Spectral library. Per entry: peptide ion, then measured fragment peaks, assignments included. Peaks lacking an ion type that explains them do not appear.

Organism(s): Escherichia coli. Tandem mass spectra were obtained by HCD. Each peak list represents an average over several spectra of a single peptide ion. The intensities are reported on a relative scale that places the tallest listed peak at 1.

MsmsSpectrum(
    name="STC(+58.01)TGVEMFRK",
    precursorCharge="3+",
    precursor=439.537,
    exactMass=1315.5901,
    peak_list=[(710.364, 1.00, "y5"), (161.092, 0.86, "a2"), (581.322, 0.59, "y4"), (129.102, 0.54, "y1-H2O"), (189.087, 0.50, "b2"), (120.081, 0.47, "immonium F"), (866.454, 0.47, "y7"), (450.283, 0.36, "y3"), (484.255, 0.26, "y8^2"), (302.080, 0.24, "internal-C(+58.01)TG-H2O"), (171.076, 0.24, "b2-H2O"), (104.053, 0.23, "immonium M"), (433.730, 0.23, "y7^2"), (320.091, 0.22, "internal-C(+58.01)TG"), (147.113, 0.20, "y1"), (346.681, 0.19, "y5-H2O^2"), (102.055, 0.19, "immonium E"), (692.349, 0.19, "y5-H2O"), (565.260, 0.18, "y9^2 iso1"), (564.764, 0.18, "y9^2"), (809.429, 0.16, "y6"), (130.086, 0.15, "y1-NH3"), (582.333, 0.13, "y4 iso1"), (693.343, 0.12, "y5-NH3"), (291.165, 0.11, "y4^2"), (303.214, 0.11, "y2"), (405.223, 0.10, "y6^2"), (967.498, 0.10, "y8")]
)
Reliability: 99%

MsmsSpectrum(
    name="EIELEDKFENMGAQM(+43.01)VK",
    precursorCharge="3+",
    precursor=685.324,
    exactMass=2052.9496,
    peak_list=[(215.140, 1.00, "a2"), (676.349, 0.29, "y6"), (147.113, 0.28, "y1"), (225.124, 0.27, "b2-H2O"), (1197.544, 0.26, "y10"), (354.167, 0.22, "b3-H2O"), (1050.471, 0.19, "y9"), (921.439, 0.17, "y8"), (246.182, 0.15, "y2"), (807.386, 0.13, "y7"), (721.339, 0.12, "y12^2 iso1"), (355.165, 0.10, "b3-H2O iso1"), (922.429, 0.10, "y8 iso1"), (720.833, 0.09, "y12^2"), (663.315, 0.09, "y11^2"), (420.230, 0.09, "y3"), (257.125, 0.08, "internal-GAQ"), (372.176, 0.08, "b3"), (776.845, 0.08, "y13-NH3^2")]
)
Reliability: 99%

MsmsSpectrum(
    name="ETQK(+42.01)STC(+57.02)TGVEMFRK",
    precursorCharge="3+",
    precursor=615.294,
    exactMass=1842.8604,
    peak_list=[(710.365, 1.00, "y5"), (129.102, 0.89, "y1-H2O"), (866.456, 0.67, "y7"), (967.511, 0.58, "y8"), (581.325, 0.45, "y4"), (658.310, 0.44, "y11^2"), (511.251, 0.34, "b4-H2O"), (133.043, 0.25, "immonium C(cam)"), (743.361, 0.24, "y12^2"), (213.087, 0.24, "b2-H2O"), (147.113, 0.24, "y1"), (341.144, 0.23, "b3-H2O"), (450.283, 0.23, "y3"), (809.428, 0.21, "y6"), (1127.532, 0.19, "y9"), (143.118, 0.17, "immonium K(ac)"), (130.086, 0.17, "y1-NH3"), (303.213, 0.16, "y2"), (203.102, 0.15, "a2"), (1228.572, 0.15, "y10"), (433.733, 0.13, "y7^2"), (798.876, 0.12, "y13-NH3^2")]
)
Reliability: 99%